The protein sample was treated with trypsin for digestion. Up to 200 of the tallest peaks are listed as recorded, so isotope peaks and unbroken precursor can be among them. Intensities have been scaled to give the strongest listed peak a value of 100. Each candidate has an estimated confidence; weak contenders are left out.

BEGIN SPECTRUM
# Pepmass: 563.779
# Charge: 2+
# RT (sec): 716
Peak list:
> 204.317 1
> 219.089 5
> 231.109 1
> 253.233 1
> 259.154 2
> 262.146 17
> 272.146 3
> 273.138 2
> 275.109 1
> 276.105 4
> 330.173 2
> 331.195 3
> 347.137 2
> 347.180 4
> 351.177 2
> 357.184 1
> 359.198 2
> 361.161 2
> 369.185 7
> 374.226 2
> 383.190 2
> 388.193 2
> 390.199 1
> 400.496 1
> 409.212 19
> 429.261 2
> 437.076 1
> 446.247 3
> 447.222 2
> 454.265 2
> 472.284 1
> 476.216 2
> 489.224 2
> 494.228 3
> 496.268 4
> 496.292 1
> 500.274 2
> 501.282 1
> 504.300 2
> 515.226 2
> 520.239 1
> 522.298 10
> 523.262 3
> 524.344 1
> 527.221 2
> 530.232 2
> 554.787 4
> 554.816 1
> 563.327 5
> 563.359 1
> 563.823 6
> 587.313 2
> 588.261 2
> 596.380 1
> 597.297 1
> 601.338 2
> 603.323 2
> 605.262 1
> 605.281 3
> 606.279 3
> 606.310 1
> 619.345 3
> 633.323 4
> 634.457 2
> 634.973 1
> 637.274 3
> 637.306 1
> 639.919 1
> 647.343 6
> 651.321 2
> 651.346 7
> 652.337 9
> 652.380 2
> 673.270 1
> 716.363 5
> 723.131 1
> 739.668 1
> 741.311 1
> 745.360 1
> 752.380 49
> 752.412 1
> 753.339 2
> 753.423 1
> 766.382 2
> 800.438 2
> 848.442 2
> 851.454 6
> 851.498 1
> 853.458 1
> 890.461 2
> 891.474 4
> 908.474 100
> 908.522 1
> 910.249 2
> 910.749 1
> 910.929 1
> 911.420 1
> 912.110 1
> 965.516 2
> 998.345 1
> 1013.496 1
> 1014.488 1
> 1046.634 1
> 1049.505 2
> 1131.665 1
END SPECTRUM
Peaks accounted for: [(262.146, "y2 +DK"), (409.212, "y3 +F"), (522.298, "y4 +L"), (651.346, "y5 +E"), (752.380, "y6 +T"), (851.454, "y7 +V"), (908.474, "y8 +G"), (276.105, "b3 +SMG"), (476.216, "b5 +VT"), (605.262, "b6 +E"), (633.323, "y5-H2O"), (890.461, "y8-H2O")]
Possible peptides:
- SMGVTELFDK - near certain
Molecular formula: C49H79N11O17S | Monoisotopic mass: 1125.5376 Da | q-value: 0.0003 | Residues the ladder does not order: S1-M2, D9-K10